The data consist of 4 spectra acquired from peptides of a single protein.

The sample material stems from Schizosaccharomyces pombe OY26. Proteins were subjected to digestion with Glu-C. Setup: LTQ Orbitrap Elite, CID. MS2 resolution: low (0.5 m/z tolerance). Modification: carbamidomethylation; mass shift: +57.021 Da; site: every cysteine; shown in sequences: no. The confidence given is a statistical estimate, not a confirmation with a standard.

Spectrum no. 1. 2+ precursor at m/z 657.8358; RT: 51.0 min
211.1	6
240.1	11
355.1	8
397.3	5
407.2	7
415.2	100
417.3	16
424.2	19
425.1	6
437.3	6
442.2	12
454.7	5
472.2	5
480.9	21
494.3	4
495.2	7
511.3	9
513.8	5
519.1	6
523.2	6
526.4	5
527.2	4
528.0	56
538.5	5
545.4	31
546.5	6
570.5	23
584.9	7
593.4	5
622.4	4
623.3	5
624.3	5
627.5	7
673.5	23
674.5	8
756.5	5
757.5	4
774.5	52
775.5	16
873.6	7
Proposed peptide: (-17.03)-QQDSVTKQRIE
Conf.: 0.99
Peak identities:
240.1 b(2)
355.1 b(3)
417.3 y(3)
424.2 b(4)-H2O
437.3 y(7) 2+
442.2 b(4)
480.9 y(8) 2+
523.2 b(5)-H2O
528.0 b(9) 2+
538.5 y(9) 2+
545.4 y(4)
546.5 y(4) M+1
624.3 b(6)-H2O
673.5 y(5)
674.5 y(5) M+1
756.5 y(6)-H2O
774.5 y(6)
775.5 y(6) M+1
873.6 y(7)

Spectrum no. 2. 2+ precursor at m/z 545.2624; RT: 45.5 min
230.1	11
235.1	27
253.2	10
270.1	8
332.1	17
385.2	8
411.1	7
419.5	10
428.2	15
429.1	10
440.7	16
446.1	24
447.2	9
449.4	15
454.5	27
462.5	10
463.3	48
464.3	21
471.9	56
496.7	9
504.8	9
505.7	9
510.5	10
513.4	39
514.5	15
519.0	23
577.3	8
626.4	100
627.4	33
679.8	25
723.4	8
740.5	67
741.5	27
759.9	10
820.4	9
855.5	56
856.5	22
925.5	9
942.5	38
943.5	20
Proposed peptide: LRDQLNDSE
Conf.: 0.99
Peak identities:
235.1 y(2)
253.2 b(2)-NH3
270.1 b(2)
332.1 y(3)-H2O
385.2 b(3)
428.2 b(7) 2+
471.9 b(8) 2+
513.4 b(4)
514.5 b(4) M+1
577.3 y(5)
626.4 b(5)
627.4 b(5) M+1
723.4 b(6)-NH3
740.5 b(6)
741.5 b(6) M+1
820.4 y(7)
855.5 b(7)
856.5 b(7) M+1
925.5 b(8)-NH3
942.5 b(8)
943.5 b(8) M+1

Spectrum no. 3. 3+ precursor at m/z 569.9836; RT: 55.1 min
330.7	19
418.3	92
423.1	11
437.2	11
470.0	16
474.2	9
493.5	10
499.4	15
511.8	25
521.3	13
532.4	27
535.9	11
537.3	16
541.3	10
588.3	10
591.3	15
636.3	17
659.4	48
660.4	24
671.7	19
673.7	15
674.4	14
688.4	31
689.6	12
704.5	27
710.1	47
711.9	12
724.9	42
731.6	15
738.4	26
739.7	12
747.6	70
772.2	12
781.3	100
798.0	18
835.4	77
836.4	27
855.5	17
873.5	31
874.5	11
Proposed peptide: LTAMKKTVPFKSEVE
Conf.: 0.99
Peak identities:
418.3 y(7) 2+
437.2 b(8) 2+
591.3 y(5)
711.9 y(12) 2+
731.6 b(13) 2+
738.4 y(6)
747.6 y(13) 2+
781.3 b(14) 2+
798.0 y(14) 2+
835.4 y(7)
836.4 y(7) M+1
873.5 b(8)
874.5 b(8) M+1

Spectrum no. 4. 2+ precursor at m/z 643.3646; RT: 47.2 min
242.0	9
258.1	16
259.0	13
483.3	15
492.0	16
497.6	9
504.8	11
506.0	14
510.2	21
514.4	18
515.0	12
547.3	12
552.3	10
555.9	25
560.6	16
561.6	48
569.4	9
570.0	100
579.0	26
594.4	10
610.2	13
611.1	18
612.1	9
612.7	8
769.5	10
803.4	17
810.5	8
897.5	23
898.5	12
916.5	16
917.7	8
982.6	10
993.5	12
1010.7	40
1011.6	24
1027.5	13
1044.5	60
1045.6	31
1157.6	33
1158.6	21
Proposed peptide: KLGAIRGGGSLQE
Conf.: 0.99
Peak identities:
258.1 y(2)-H2O
483.3 b(5)
506.0 b(11) 2+
570.0 b(12) 2+
803.4 y(8)
810.5 b(9)
897.5 b(10)
916.5 y(9)
917.7 y(9) M+1
982.6 a(11)
993.5 b(11)-NH3
1010.7 b(11)
1011.6 b(11) M+1
1027.5 y(11)-NH3
1044.5 y(11)
1045.6 y(11) M+1
1157.6 y(12)
1158.6 y(12) M+1

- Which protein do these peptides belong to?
  Uncharacterized protein C458.02c (SPAC458.02c, Q9P3W6).

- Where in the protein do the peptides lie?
  KLGAIRGGGSLQE (38-50), LTAMKKTVPFKSEVE (94-108), LRDQLNDSE (167-175), QQDSVTKQRIE (412-422).

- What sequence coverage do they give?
  10% of the protein: 48 of 468 residues.